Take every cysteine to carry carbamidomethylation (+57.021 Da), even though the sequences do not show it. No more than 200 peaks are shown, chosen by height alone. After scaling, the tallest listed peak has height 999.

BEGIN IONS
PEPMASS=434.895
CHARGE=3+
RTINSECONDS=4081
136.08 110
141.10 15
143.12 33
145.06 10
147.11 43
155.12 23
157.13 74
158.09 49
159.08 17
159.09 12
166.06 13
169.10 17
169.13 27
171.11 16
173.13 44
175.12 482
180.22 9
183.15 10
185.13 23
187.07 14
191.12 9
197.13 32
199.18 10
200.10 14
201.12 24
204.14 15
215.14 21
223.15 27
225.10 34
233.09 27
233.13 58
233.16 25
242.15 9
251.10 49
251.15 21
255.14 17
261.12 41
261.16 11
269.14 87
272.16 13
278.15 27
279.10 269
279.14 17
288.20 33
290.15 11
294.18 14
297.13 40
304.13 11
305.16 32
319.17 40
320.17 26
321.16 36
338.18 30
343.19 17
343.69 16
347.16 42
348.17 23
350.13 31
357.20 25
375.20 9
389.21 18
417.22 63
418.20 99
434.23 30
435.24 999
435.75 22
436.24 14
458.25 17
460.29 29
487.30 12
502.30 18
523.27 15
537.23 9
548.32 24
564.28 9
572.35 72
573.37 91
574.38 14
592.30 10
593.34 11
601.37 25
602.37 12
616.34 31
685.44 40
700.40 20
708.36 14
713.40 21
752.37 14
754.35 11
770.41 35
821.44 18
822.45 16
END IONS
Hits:
* GSISHLDGELFK	90%
Modifications: none
Chemical formula: C58H91N15O19
Matched intensity: 4%
Cleavages seen: 8 of 11
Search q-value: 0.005
Source protein: Extra-cytoplasmic Solute Receptor (bug, Q1LP56)
Measured neutral mass: 1301.663 Da
Explained peaks: {"147.11": "y1", "821.44": "y7", "822.45": "y7 isotope", "523.27": "y9 2+", "204.14": "y3 2+", "294.18": "y2", "708.36": "y6", "593.34": "y5", "145.06": "b2"}

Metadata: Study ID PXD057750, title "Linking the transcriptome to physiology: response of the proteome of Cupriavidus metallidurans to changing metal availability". In terms of species, the sample is from Cupriavidus metallidurans CH34. Enzyme: trypsin. MS instrument: Orbitrap Exploris 480 | fragmentation: HCD.